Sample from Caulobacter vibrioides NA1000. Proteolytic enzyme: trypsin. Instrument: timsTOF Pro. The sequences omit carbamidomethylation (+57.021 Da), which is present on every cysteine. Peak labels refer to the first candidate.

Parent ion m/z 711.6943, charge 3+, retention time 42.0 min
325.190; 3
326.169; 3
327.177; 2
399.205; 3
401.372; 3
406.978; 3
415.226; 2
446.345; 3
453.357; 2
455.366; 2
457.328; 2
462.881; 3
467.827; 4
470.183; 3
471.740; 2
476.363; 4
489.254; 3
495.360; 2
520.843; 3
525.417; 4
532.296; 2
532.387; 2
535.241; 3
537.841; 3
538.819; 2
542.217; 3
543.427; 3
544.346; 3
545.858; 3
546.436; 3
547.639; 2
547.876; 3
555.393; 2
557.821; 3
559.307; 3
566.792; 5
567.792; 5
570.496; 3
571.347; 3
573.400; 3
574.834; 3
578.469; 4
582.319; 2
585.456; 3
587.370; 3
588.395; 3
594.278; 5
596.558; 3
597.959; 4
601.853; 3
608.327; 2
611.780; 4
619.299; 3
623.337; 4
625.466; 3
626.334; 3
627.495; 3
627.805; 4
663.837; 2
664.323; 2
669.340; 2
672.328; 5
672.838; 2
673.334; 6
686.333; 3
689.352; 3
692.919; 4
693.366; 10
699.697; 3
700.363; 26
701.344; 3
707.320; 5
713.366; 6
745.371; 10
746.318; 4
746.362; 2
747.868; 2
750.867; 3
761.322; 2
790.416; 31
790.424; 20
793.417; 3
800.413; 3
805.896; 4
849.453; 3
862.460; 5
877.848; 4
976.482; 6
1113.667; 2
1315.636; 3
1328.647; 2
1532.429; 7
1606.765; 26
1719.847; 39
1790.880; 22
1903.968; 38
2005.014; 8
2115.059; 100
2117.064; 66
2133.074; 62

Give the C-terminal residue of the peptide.
R, arginine.

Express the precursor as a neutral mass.
2132.061 Da, i.e. (m/z − 1.00728) × 3.

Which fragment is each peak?
b_3-H2O = 325.190, b_3-NH3 = 326.169, y_10²⁺ = 566.792, y_11²⁺ = 623.337, b_11-H2O²⁺ = 627.805, b_12²⁺ = 672.328, y_6 = 693.366, y_7 = 790.424, y_9 = 976.482, y_14 = 1606.765, y_15 = 1719.847, y_16 = 1790.880, y_17 = 1903.968, y_18 = 2005.014, precursor = 2133.074

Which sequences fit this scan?
QTLALDDMLRDAPGVYAQR
Conf.: 99%

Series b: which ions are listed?
b12.